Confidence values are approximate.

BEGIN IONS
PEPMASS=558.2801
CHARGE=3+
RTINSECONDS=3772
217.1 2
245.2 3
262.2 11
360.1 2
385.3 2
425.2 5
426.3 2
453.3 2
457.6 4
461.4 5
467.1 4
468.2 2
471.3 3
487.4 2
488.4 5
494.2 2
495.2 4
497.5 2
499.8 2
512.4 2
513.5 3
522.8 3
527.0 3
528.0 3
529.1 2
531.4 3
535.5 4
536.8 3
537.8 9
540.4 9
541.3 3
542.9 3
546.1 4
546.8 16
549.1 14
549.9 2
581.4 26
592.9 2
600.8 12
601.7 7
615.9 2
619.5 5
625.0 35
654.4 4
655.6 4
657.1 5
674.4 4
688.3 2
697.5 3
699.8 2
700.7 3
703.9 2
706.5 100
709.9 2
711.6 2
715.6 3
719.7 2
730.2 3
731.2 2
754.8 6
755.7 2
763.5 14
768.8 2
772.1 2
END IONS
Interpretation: FNYSSVM[Oxidation]EVPKIDK
Confidence in the match: very strong, 99%
Elemental formula: C75H117N17O24S | Monoisotopic mass: 1671.8178 Da | Explained intensity: 47% | Backbone bonds with an ion: 3 of 13 | Protein match: Large ribosomal subunit protein uL5 (rplE, A6QJ80) | Neutral mass: 1671.818 Da
Matched peaks: 262.2 is y(2) or b(2); 425.2 is b(3); 512.4 is b(4); 581.4 is y(10)++ or b(5)-H2O; 625.0 is y(11)++; 706.5 is y(12)++ or b(12)++; 763.5 is y(13)++

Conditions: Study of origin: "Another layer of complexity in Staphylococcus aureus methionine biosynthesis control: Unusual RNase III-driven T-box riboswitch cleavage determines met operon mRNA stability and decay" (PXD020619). Sample organism: Staphylococcus aureus subsp. aureus str. Newman. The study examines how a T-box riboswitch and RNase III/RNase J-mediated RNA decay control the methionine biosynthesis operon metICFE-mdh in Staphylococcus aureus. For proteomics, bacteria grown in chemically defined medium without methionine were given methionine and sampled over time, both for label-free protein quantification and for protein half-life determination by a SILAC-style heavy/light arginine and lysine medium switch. Conditions of this sample: strain: Newman; material: cells; medium: chemically defined medium without methionine; treatment: methionine addition after methionine deprivation; dose: 10 mM methionine; time: 60 min after methionine addition; method: Orbitrap Elite, label-free. The peptides result from digestion with trypsin. Fragmentation type: CID. MS2 resolution: low (0.5 m/z tolerance).